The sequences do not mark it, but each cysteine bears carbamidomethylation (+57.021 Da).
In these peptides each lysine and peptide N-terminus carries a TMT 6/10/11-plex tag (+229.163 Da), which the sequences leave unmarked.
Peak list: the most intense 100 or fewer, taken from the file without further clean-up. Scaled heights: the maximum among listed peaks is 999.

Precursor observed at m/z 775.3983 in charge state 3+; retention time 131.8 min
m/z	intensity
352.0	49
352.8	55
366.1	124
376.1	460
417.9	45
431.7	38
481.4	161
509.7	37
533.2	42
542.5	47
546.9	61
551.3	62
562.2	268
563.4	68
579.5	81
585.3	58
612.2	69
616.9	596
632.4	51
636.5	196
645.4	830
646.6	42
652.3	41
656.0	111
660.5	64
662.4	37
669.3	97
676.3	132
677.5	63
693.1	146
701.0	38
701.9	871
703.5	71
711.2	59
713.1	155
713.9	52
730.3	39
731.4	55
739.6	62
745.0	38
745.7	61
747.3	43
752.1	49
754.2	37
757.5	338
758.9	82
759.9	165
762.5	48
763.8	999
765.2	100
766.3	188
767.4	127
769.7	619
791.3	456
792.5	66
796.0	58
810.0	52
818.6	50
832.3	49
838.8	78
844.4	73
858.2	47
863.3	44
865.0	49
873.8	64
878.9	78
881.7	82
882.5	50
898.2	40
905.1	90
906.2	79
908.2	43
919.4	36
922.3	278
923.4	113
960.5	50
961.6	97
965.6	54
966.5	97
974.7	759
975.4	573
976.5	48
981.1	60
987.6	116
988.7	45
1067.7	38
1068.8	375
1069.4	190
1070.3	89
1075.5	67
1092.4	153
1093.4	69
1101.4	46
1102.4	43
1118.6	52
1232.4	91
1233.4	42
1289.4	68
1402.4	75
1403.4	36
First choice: VQQATTENMGLMDNWK
ID confidence: firm
Mods: only the fixed ones; Formula: C94[13C]8H164N24[15N]2O31S2; Precursor error: +1.0 ppm; Share of listed intensity explained: 51%; Bond coverage: 11 of 15; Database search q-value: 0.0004; Measured neutral mass: 2323.173 Da; Residues the ladder does not order: V1-Q3, A4-T5, T6-E7
Peaks accounted for: [(376.1, "y(1)"), (562.2, "y(2)"), (563.4, "y(2) isotope"), (585.3, "b(3)"), (612.2, "y(8) 2+"), (616.9, "b(9) 2+"), (636.5, "b(10)-H2O 2+"), (645.4, "b(10) 2+"), (669.3, "y(9) 2+"), (676.3, "y(3)"), (677.5, "y(3) isotope"), (701.9, "b(11) 2+"), (757.5, "b(5)"), (769.7, "p-H2O 3+"), (791.3, "y(4)"), (792.5, "y(4) isotope"), (881.7, "b(14) 2+"), (922.3, "y(5)"), (923.4, "y(5) isotope"), (974.7, "b(15) 2+"), (987.6, "b(7)"), (988.7, "b(7) isotope"), (1092.4, "y(7)"), (1093.4, "y(7) isotope"), (1101.4, "b(8)"), (1232.4, "b(9)"), (1233.4, "b(9) isotope")]

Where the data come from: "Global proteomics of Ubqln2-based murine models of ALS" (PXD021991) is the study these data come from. The study's record names Homo sapiens and Mus musculus. Experimental condition: material: hippocampus; tmt channels: Ubqln2 knockout and wild type littermates mixed; method: TMT10-plex SPS-MS3, Orbitrap Fusion; fraction: 9. The protein sample was treated with trypsin for digestion. Fragmentation | CID. Fragment masses are of low resolution, good to about 0.5 m/z.